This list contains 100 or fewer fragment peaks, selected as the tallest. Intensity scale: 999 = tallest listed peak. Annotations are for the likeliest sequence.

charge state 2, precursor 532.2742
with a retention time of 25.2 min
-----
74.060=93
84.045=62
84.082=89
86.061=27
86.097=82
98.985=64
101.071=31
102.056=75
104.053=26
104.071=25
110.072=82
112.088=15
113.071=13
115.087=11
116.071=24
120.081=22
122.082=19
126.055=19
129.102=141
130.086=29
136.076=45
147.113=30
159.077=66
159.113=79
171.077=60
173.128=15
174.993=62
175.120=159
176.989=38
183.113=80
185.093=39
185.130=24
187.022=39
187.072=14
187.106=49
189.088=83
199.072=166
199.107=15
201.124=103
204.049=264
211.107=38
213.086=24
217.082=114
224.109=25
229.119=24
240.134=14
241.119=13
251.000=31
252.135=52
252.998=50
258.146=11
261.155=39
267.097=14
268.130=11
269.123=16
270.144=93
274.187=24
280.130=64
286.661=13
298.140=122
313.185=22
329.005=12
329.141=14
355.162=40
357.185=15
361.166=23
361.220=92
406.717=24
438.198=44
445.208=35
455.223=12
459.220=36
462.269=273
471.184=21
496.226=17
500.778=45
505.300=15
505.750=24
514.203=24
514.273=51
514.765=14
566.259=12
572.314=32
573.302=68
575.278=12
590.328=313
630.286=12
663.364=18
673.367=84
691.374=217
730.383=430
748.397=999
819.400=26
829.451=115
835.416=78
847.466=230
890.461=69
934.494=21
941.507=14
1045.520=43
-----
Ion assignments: 175.120 is y(1) +R, 274.187 is y(2) +V, 361.220 is y(3) +S, 462.269 is y(4) +T, 590.328 is y(5) +Q, 691.374 is y(6) +T, 748.397 is y(7) +G, 847.466 is y(8) +V, 934.494 is y(9) +S, 217.082 is b(2) +ES, 572.314 is y(5)-18, 573.302 is y(5)-17, 286.661 is y(5)-18(2+), 673.367 is y(6)-18, 730.383 is y(7)-18, 829.451 is y(8)-18, 199.072 is b(2)-18, 298.140 is b(3)-18, 355.162 is b(4)-18, 102.056 is a(1), 189.088 is a(2), 159.077 is int(GT), 159.113 is int(SV-28), 187.106 is int(SV), 240.134 is int(VGT-18), 258.146 is int(VGT), 74.060 is immonium T, 84.045 is immonium E-18, 101.071 is immonium Q, 112.088 is immonium R-17
Call: ESVGTQTSVR (almost certain)
Modifications: none; Formula: C42H74N14O18; Mass error: +3.1 ppm; Bond coverage: 9 of 9; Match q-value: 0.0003; From protein: Synemin (SYNM, O15061); Organism: Homo sapiens; Stretches of unproven order: none

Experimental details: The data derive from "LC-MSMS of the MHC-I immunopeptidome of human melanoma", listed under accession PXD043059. Species: Homo sapiens. The sample: extract: MHC class I immunoprecipitated peptides. No protease was added before measurement. Acquired on orbitrap.